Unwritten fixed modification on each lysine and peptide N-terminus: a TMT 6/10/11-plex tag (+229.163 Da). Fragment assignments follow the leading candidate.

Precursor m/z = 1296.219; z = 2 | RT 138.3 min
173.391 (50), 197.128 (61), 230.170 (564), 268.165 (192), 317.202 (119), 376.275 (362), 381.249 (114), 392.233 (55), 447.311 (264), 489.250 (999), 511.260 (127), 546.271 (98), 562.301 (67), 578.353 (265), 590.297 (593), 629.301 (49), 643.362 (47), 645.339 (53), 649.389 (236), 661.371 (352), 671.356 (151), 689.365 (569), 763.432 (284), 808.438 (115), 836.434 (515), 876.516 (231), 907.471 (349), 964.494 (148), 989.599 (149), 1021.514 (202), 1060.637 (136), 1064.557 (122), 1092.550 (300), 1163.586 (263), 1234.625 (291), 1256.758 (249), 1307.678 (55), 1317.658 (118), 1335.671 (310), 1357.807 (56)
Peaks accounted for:
- 197.128: int(PV)
- 230.170: intact tag
- 268.165: int(PVA)
- 317.202: b1
- 376.275: y1
- 381.249: int(PVAL)
- 447.311: y2
- 489.250: b3
- 562.301: a4
- 578.353: y3
- 590.297: b4
- 649.389: y4
- 661.371: a5
- 671.356: b5-H2O
- 689.365: b5
- 763.432: y5
- 808.438: a6
- 836.434: b6
- 876.516: y6
- 907.471: b7
- 964.494: b8
- 989.599: y7
- 1021.514: b9
- 1060.637: y8
- 1064.557: a10
- 1092.550: b10
- 1163.586: b11
- 1234.625: b12
- 1256.758: y10
- 1307.678: a13
- 1317.658: b13-H2O
- 1335.671: b13
- 1357.807: y11
Possible peptides:
- SGDTVFAGGAAATPVALLNAMAK 0.99
Modified residues: only the fixed ones
Cleavages seen: 20 of 22
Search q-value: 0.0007
Stretches of unproven order: G2-D3, P14-V15

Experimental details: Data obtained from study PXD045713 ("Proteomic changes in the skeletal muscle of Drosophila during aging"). The sample derives from Drosophila melanogaster. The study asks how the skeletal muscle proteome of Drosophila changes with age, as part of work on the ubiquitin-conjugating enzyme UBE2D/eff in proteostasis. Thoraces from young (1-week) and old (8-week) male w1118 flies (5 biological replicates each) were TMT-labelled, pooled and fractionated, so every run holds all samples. Sample conditions: run type: fraction series; strain: w1118; material: thorax (skeletal muscle), male; mixed conditions: age 1 week and 8 weeks; fraction: 7. The proteins had been digested by trypsin. Mass spectrometer: Orbitrap Fusion. Fragmentation method: HCD.